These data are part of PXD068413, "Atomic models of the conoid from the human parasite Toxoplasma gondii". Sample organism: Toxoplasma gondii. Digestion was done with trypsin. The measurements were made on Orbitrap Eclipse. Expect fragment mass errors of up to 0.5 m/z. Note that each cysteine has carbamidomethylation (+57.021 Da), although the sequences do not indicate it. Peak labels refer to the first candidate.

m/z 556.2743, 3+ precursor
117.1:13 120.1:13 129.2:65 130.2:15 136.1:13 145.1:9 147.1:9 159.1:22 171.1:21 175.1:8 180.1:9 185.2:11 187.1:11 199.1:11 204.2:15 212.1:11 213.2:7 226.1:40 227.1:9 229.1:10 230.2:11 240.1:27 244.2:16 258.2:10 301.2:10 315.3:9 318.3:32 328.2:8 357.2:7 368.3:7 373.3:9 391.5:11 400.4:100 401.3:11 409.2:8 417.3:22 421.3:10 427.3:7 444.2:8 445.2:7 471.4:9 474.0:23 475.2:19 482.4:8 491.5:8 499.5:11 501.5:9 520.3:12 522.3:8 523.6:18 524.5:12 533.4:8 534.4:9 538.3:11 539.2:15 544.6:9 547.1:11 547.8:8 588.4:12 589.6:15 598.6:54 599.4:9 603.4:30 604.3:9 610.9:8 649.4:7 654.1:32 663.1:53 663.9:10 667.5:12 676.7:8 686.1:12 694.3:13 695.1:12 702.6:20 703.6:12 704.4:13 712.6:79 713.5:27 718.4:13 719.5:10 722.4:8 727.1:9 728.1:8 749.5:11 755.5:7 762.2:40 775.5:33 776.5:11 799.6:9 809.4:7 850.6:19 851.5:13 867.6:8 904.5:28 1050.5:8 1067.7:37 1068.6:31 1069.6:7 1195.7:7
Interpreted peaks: 712.6 is y12(2+), 129.2 is y1-H2O, 598.6 is y10(2+), 663.1 is y11(2+), 226.1 is b3-H2O, 762.2 is y13(2+), 1067.7 is y9, 775.5 is y7, 318.3 is y3, 654.1 is y11-H2O(2+), 1068.6 is y9+i, 603.4 is y5, 904.5 is y8, 417.3 is y4, 159.1 is imm(W), 244.2 is b3, 204.2 is y2, 718.4 is y6, 136.1 is imm(Y), 776.5 is y7+i, 315.3 is a4, 373.3 is b7-H2O(2+), 534.4 is y9(2+), 145.1 is b2, 604.3 is y5+i, 147.1 is y1, 1195.7 is y10
Ranked matches: {"GSVVEKYEGDWVNGK": "99%"}
Calculated mass: 1665.7999 Da
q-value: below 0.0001
Taxon: Toxoplasma gondii
Precursor neutral mass: 1665.801 Da
Order not fixed by the main ion series: G1-S2